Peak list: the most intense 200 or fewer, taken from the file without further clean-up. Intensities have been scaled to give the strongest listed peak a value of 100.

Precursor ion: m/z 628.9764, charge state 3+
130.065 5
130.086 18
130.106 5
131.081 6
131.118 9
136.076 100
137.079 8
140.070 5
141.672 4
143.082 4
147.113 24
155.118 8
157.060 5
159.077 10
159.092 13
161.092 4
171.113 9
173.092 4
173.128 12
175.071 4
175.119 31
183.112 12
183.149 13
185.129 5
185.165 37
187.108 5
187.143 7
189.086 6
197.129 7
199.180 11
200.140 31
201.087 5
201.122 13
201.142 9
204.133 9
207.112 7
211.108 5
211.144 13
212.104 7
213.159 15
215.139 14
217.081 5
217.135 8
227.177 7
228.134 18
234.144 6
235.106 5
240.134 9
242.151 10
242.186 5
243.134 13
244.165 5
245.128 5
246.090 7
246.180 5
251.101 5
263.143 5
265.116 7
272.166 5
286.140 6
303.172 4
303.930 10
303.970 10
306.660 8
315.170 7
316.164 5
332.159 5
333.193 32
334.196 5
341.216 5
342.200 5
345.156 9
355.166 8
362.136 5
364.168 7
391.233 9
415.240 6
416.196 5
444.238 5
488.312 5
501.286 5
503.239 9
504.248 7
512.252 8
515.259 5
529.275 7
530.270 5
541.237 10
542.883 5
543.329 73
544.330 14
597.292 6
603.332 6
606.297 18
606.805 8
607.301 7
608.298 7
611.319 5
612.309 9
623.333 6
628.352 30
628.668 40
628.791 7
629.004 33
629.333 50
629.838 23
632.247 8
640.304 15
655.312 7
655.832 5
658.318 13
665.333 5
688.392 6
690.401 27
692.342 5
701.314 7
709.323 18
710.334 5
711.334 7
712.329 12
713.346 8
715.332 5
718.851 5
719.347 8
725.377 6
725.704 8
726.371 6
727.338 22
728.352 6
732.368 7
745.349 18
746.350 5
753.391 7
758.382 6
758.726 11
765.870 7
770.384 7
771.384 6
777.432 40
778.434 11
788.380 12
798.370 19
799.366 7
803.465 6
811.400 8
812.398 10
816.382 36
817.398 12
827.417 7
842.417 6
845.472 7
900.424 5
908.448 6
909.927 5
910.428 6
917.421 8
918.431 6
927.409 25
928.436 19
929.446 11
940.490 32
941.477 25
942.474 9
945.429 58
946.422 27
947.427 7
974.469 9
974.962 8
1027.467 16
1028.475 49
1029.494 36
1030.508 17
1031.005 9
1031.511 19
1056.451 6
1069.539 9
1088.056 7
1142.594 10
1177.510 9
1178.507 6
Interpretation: ETDRGVSAEYSFPLWK, probability 99%
Modifications: none | Monoisotopic mass: 1883.9054 Da | Share of listed intensity explained: 35% | Backbone bonds with an ion: 9 of 15 | Taxon: Mus musculus | Measured neutral mass: 1883.907 Da | Stretches of unproven order: E1-V6, P13-L14
Peak labels: y1-NH3 at 130.086; SA-CO internal at 131.081; immonium Y at 136.076; immonium Y isotope at 137.079; y1 at 147.113; SA internal at 159.077; immonium W at 159.092; AE-CO internal at 173.092; PL-CO internal at 183.149; VS internal at 187.108; TD-CO internal at 189.086; AE internal at 201.087; SF-CO internal at 207.112; PL internal at 211.144; TD internal at 217.081; FP-CO internal at 217.135; SF internal at 235.106; FP internal at 245.128; YS internal at 251.101; y4++ at 272.166; GVSA internal at 315.170; y2-NH3 at 316.164; SFP internal at 332.159; y2 at 333.193; y2 isotope at 334.196; b5-H2O at 541.237; y4 at 543.329; y4 isotope at 544.330; b6-H2O at 640.304; b6 at 658.318; y5 at 690.401; b7-H2O at 727.338; b7 at 745.349; b7 isotope at 746.350; y6 at 777.432; y6 isotope at 778.434; b8-H2O at 798.370; b8-H2O isotope at 799.366; b8 at 816.382; y7 at 940.490; b9 at 945.429; y8 at 1069.539; b11-H2O at 1177.510; b11-H2O isotope at 1178.507

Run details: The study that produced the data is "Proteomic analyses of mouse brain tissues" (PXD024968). The analysed material came from Mus musculus. Digestion of the proteins employed trypsin. Instrument: Q Exactive HF; fragmentation: HCD.